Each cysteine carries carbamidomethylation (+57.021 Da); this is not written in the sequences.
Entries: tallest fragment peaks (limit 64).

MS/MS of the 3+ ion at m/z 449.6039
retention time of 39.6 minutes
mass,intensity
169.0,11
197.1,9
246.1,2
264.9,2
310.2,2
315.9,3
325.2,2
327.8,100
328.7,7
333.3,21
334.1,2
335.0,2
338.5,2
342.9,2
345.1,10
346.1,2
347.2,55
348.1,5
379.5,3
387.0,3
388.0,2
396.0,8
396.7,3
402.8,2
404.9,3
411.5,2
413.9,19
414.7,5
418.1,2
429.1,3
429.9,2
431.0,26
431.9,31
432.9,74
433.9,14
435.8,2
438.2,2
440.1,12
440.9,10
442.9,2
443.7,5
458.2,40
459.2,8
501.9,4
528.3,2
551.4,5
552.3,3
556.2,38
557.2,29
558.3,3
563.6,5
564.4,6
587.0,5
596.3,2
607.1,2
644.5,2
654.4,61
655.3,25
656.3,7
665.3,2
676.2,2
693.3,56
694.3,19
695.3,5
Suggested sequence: RQASLHPVLVAR
Confidence: 99%
PTMs: none
Precursor error: -3.2 ppm
Intensity explained: 54%
Backbone bonds with an ion: 5 of 11
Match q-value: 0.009
Protein match: Uncharacterized protein (PMACD_LOCUS520, A0A821LBT9)
Termini: one end was not made by the enzyme
Fragment annotation:
* 246.1 = y2
* 327.8 = y6^2+
* 345.1 = y3
* 347.2 = b6^2+
* 396.0 = b7^2+ or y7^2+
* 458.2 = y4
* 459.2 = y4 13C
* 501.9 = b9^2+
* 551.4 = b10^2+
* 556.2 = b5
* 654.4 = y6
* 655.3 = y6 13C
* 693.3 = b6
* 694.3 = b6 13C

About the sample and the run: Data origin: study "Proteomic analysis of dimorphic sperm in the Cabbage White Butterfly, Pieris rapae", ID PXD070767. organism=Pieris rapae rapae. Experimental condition: health: wild-caught adult male. Enzyme used for proteolysis: trypsin. Fragmentation by CID; spectra measured on Orbitrap Fusion Lumos. Fragment tolerance: 0.5 m/z.